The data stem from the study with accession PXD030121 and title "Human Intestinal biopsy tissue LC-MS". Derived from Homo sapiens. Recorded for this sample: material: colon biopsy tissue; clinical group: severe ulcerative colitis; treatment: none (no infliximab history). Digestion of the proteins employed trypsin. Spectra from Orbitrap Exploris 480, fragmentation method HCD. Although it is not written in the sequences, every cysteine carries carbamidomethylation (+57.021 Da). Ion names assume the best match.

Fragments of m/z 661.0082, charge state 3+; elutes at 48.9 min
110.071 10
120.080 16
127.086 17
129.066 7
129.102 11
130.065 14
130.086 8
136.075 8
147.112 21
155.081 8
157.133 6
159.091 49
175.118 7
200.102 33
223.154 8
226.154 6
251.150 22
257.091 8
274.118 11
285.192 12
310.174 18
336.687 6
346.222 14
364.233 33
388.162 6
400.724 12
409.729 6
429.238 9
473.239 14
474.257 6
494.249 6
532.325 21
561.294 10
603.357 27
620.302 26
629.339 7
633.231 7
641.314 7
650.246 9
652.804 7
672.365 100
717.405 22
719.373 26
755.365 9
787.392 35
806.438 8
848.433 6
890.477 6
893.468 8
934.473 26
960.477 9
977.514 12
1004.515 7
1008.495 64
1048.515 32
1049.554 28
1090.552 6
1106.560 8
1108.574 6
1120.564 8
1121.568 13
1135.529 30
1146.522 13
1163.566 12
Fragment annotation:
ion	m/z
immonium H	110.071
immonium F	120.080
y1-H2O	129.102
y1-NH3	130.086
immonium Y	136.075
y1	147.112
a2	223.154
b2	251.150
y2	310.174
b3-H2O	346.222
b3	364.233
b8-H2O(2+)	400.724
b8(2+)	409.729
b9-H2O(2+)	429.238
y3	473.239
b10-NH3(2+)	494.249
b5	532.325
b6	603.357
y4	620.302
b13-H2O(2+)	672.365
b7	717.405
y5	719.373
y6	890.477
y7-NH3	960.477
y7	977.514
b10	1004.515
y8	1106.560
y9	1163.566
Match: HLIPAANTGESK(carb)VFYYK (0.90)
Chemical formula: C92H137N23O26 | Monoisotopic mass: 1980.0105 Da | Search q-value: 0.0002 | Protein match: 14-3-3 protein epsilon (YWHAE, P62258) | Species: Homo sapiens